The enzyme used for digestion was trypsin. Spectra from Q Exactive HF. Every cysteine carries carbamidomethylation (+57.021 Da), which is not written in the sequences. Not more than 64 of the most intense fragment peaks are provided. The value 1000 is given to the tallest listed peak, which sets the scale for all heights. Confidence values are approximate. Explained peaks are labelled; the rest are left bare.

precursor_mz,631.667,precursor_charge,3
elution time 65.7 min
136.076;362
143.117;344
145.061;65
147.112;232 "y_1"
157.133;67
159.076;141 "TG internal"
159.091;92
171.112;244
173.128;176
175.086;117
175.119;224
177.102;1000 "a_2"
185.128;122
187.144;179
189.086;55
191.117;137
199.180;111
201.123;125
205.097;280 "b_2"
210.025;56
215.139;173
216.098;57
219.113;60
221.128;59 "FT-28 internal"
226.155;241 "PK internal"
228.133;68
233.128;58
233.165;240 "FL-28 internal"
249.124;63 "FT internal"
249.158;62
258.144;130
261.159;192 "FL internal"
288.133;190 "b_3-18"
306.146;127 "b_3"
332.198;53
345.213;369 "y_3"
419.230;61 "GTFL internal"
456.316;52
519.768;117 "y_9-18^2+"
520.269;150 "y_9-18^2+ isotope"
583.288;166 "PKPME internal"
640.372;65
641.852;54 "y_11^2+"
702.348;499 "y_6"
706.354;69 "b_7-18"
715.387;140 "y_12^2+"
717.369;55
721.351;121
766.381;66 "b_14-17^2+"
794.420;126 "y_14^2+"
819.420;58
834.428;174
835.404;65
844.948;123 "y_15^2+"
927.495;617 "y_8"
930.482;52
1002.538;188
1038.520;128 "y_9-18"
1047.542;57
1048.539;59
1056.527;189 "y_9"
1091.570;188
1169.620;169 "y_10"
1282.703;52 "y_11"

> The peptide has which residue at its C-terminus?
K, that is, lysine.

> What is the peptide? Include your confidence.
GFTGTFLIEPKPMEPTK 99%

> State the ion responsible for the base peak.
The peak at m/z 177.102 is assigned to a_2, which represents the first 2 residues (GF), charge 1+, minus CO.

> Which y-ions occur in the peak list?
y1, y3, y6, y8, y9, y10, y11, y12, y14 and y15.

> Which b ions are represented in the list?
b2 and b3.

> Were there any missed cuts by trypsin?
It has none.